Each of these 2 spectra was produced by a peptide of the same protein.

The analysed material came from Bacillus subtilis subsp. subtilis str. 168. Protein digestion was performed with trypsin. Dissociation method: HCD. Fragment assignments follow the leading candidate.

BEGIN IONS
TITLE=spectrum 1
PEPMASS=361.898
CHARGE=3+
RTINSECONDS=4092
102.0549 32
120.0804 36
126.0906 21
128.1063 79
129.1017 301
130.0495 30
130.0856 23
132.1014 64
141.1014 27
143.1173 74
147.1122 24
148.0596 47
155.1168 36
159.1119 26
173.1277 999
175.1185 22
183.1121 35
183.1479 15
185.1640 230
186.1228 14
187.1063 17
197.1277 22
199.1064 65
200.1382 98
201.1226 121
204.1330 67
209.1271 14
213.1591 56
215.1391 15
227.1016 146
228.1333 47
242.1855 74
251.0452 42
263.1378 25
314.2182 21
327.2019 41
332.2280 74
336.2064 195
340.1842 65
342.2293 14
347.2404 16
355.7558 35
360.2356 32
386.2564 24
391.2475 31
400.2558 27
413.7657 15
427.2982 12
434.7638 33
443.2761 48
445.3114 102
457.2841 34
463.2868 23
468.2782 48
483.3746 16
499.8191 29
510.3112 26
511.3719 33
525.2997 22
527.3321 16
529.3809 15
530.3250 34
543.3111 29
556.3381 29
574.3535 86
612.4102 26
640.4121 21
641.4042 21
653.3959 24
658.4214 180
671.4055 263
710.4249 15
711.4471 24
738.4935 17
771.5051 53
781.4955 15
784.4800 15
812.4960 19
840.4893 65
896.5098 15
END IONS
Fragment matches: y1 +K 147.1122 | y2 +G 204.1330 | y3 +K 332.2280 | y4 +L 445.3114 | y5 +E 574.3535 | y6 +P 671.4055 | y6(2+) 336.2064 | b2 +SL 201.1226 | y1-H2O 129.1017 | y1-NH3 130.0856 | y2-H2O 186.1228 | y2-NH3 187.1063 | y3-H2O 314.2182 | y4-H2O 427.2982 | y5-H2O 556.3381 | y6-H2O 653.3959 | y6-H2O(2+) 327.2019 | b2-H2O 183.1121 | a2 173.1277 | int(LV-CO) 185.1640 | int(PE-CO) 199.1064 | int(LV) 213.1591 | int(PE) 227.1016 | int(LK) 242.1855 | int(LPE) 340.1842 | int(PELK) 468.2782 | int(PELKG) 525.2997 | immonium E 102.0549
Candidates:
#1 SLVLPELKGK (prob. 99%)

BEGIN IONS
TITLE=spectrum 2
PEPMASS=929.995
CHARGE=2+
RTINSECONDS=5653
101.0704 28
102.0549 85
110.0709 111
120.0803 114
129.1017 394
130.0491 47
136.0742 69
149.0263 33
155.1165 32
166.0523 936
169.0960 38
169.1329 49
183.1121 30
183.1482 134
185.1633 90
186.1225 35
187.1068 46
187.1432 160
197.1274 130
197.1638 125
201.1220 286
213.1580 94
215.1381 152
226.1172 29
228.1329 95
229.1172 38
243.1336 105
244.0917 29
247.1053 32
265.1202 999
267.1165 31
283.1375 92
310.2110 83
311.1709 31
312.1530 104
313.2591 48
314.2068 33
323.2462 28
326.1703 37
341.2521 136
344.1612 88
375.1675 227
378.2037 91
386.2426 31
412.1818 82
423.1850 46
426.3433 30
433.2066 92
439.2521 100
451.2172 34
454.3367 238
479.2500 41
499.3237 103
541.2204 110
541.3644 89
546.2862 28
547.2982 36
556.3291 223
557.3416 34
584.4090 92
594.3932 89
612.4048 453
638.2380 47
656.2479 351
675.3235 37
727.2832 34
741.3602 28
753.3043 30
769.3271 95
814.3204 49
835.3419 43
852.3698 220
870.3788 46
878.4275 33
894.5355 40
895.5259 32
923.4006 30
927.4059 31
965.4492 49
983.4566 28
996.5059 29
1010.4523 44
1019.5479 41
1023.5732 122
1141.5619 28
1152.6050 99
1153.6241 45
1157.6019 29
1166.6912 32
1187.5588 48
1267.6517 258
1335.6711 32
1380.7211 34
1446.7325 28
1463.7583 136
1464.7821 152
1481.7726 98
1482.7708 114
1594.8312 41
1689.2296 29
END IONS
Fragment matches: y1 +M(+15.99) 166.0523 | y2 +V 265.1202 | y3 +I 378.2037 | y4 +T 479.2500 | y8 965.4492 | b3 +KVI 341.2521 | b4 +I 454.3367 | b5 +S 541.3644 | b6 +A 612.4048 | b9 +PAN 894.5355 | b10 +E 1023.5732 | b12 +ED 1267.6517 | b13 +I 1380.7211 | b14 +T 1481.7726 | y2-CH4SO 201.1220 | y3-CH4SO 314.2068 | b3-H2O 323.2462 | b6-H2O 594.3932 | b9-NH3(2+) 439.2521 | b14-H2O 1463.7583 | a3 313.2591 | a4 426.3433 | a6 584.4090 | int(AP) 169.0960 | int(VI-CO) 185.1633 | int(IT-CO) 187.1432 | int(IT-H2O) 197.1274 | int(VI) 213.1580 | int(IT) 215.1381 | int(DI) 229.1172 | int(NE) 244.0917 | int(PAN) 283.1375 | int(PANE) 412.1818 | int(PANEE) 541.2204 | int(PANEED) 656.2479 | immonium E 102.0549 | b14 13C 1482.7708
Candidates:
#1 KVIISAPANEEDITIVM(+15.99) (prob. 99%)

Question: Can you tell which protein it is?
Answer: Glyceraldehyde-3-phosphate dehydrogenase 1 (gapA, P09124).

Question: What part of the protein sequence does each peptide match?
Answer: KVIISAPANEEDITIVM (116-132), SLVLPELKGK (217-226).

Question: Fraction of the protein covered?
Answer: They cover 8% of the protein, 27 of its 335 residues.